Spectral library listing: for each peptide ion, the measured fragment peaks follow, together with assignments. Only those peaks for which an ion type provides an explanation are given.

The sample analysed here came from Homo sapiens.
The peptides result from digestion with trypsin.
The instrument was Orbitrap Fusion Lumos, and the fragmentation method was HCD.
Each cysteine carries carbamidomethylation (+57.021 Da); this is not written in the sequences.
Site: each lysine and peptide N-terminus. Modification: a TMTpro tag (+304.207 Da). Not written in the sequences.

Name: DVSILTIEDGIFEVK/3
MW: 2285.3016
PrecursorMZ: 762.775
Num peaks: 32
120.08 13 imm. F
187.14 13 internal LT-CO
197.13 13 internal LT-H2O
215.14 11 internal LT
243.13 6 internal IE
249.12 10 internal FE-CO
277.12 19 internal FE
284.09 7 internal EDG-H2O
302.10 6 internal EDG
415.18 10 internal IEDG
420.24 9 b1
451.32 98 y1
519.31 10 b2
550.39 69 y2
588.33 18 b3-H2O
606.34 38 b3
661.42 7 y3-H2O
679.43 45 y3
701.41 13 b4-H2O
719.43 89 b4
826.50 100 y4
832.51 84 b5
915.55 77 b6-H2O
933.56 56 b6
939.58 7 y5
996.60 16 y6
1028.63 20 b7-H2O
1046.64 12 b7
1175.69 8 b8
1240.68 6 y8
1290.71 7 b9
1347.73 30 b10
How sure: near certain, 99%

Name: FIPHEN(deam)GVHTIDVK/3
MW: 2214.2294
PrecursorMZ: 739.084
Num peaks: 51
110.07 20 imm. H
235.12 9 internal PH
239.11 9 internal HT
294.16 8 internal GVH
305.21 13 tag ion
364.16 7 internal PHE
400.24 8 b4^2+
409.18 4 internal N(deam)GVH
424.29 5 a1
451.32 56 y1
452.28 49 b1
464.76 7 b5^2+
467.23 5 internal HTID
479.19 10 internal PHEN(deam)
499.80 16 y6-H2O^2+
508.81 19 y6^2+
522.28 11 b6^2+
537.37 7 a2
550.39 46 y2
550.79 21 b7^2+
565.37 100 b2
586.85 9 y8^2+
600.32 18 b8^2+
635.36 7 y9-H2O^2+
644.36 8 y9^2+
644.87 11 y9^2+ M+1
665.42 47 y3
668.85 24 b9^2+
708.89 6 y10^2+
710.37 18 b10-H2O^2+
719.38 7 b10^2+
733.08 10 p-H2O^3+
733.41 42 p-NH3^3+
778.50 41 y4
799.48 17 b4
825.94 20 y12^2+
826.44 30 y12^2+ M+1
833.43 11 b12^2+
833.93 19 b12^2+ M+1
879.55 49 y5
900.53 8 a5
928.52 16 b5
998.60 5 y6-H2O
1016.61 16 y6
1043.55 21 b6
1100.57 8 b7
1172.69 7 y8
1199.64 9 b8
1287.72 6 y9
1288.73 9 y9 M+1
1650.88 6 y12
How sure: near certain, 99%

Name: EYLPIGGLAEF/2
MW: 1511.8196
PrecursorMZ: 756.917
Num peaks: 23
120.08 6 imm. F
166.09 5 y1
173.09 7 internal AE-CO
185.13 3 internal LA
201.09 11 internal AE
228.13 4 internal IGG
268.17 11 internal PIG
277.12 16 y2-H2O
299.17 2 internal GGLA
325.19 12 internal PIGG
434.26 10 b1
569.32 3 a2
597.32 28 b2
682.41 10 a3
692.39 6 b3-H2O
710.40 100 b3
807.46 5 b4
892.54 5 a5
920.54 12 b5
977.56 7 b6
1034.58 48 b7
1119.67 4 a8
1147.67 6 b8
How sure: near certain, 99%